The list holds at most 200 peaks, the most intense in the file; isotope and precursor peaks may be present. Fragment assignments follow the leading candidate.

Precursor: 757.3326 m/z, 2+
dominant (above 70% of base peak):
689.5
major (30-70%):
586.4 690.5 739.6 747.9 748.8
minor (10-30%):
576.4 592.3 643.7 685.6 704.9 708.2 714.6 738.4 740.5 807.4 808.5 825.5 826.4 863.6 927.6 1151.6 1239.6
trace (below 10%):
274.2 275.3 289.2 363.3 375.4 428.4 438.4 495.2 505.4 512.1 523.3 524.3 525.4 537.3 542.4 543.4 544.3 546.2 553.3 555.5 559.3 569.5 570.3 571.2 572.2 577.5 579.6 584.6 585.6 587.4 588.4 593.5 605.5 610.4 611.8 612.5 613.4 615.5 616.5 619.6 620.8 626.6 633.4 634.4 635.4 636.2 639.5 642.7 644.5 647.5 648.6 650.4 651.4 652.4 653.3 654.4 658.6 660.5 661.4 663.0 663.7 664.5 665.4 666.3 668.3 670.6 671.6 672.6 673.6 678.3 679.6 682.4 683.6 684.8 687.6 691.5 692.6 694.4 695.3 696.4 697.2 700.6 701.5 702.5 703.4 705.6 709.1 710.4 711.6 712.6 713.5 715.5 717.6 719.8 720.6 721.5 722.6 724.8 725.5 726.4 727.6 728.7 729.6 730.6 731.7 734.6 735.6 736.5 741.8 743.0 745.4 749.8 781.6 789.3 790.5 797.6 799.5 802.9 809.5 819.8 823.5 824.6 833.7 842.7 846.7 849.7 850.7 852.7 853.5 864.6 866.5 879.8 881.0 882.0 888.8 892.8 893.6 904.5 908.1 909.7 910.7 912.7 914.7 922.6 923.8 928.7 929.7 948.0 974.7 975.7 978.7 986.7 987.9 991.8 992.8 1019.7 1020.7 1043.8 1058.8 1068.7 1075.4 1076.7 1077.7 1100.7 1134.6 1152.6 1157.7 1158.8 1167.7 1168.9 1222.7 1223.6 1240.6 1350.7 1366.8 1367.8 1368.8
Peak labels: 275.3 y_2 +QK, 438.4 y_3 +Y, 592.3 y_5 +PG, 689.5 y_6 +P, 863.6 y_7 +C(pam), 1151.6 y_9 +C(cam)Q, 576.4 y_9²⁺, 685.6 y_11²⁺ +FA, 363.3 b_4, 523.3 b_5 +C(cam), 651.4 b_6 +Q, 825.5 b_7 +C(pam), 1076.7 b_10 +PPG, 1239.6 b_11 +Y, 1367.8 b_12 +Q, 274.2 b_3-H2O, 505.4 b_5-H2O, 807.4 b_7-H2O, 904.5 b_8-H2O, 1350.7 b_12-NH3, 748.8 parent-H2O²⁺, 593.5 y_5 M+1, 652.4 b_6 M+1, 690.5 y_6 M+1, 826.4 b_7 M+1, 864.6 y_7 M+1, 1152.6 y_9 M+1, 1240.6 b_11 M+1, 1368.8 b_12 M+1
Candidate sequences:
* GSFAC(cam)QC(pam)PPGYQK, 0.90
Formula: C65H96N18O20S2; Calculated mass: 1512.6490 Da; Bonds covered: 9 of 12; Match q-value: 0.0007; From protein: EGF-containing fibulin-like extracellular matrix protein 1 (EFEMP1, Q12805); Species: Homo sapiens; Order not shown by the fragments: G1-S2, F3-A4, P9-G10

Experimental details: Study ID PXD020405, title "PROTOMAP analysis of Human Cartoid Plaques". Origin (species): Homo sapiens. Protein cleavage by trypsin. Fragmentation was carried out by CID. Fragment masses are of low resolution, good to about 0.5 m/z.